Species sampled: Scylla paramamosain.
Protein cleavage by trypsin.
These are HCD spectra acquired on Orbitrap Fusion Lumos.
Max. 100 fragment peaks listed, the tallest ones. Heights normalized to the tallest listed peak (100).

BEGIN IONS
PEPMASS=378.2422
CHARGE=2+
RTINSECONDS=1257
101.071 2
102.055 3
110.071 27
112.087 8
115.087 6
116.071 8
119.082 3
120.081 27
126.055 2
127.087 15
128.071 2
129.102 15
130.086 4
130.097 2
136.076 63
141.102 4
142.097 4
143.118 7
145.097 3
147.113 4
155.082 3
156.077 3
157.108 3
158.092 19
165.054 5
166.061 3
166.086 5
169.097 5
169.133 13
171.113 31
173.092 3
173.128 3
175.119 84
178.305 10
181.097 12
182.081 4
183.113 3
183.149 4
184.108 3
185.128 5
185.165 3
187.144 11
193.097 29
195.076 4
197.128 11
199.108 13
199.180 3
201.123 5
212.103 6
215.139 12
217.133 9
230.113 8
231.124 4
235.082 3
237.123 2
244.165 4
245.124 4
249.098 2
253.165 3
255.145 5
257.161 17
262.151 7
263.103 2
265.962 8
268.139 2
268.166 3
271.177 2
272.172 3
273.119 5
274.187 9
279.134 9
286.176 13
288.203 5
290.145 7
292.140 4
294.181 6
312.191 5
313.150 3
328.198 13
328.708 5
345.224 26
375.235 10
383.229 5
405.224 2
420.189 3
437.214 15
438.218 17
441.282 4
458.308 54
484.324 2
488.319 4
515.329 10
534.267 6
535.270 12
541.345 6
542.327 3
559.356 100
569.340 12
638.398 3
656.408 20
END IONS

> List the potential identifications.
VPALLSR (prob. 0.99)

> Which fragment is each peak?
m/z 559.356: y5
m/z 175.119: y1
m/z 656.408: y6
m/z 158.092: y1-17
m/z 169.133: a2
m/z 197.128: b2
m/z 375.235: y3
m/z 112.087: imm R-17
m/z 262.151: y2
m/z 541.345: y5-18
m/z 328.708: y6^2
m/z 488.319: y4
m/z 245.124: y2-17
m/z 157.108: y1-18
m/z 268.166: b3
m/z 542.327: y5-17
m/z 638.398: y6-18
m/z 271.177: y5-18^2

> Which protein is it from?
Uncharacterized protein (O3P69_020794, A0AAW0TNH6), residues 284 to 290.

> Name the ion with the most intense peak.
At m/z 559.356: y5, corresponding to the last 5 residues (ALLSR), charge 1+.

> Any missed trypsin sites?
None.

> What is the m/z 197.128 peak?
m/z 197.128 corresponds to b2, i.e. the first 2 residues (VP), charge 1+.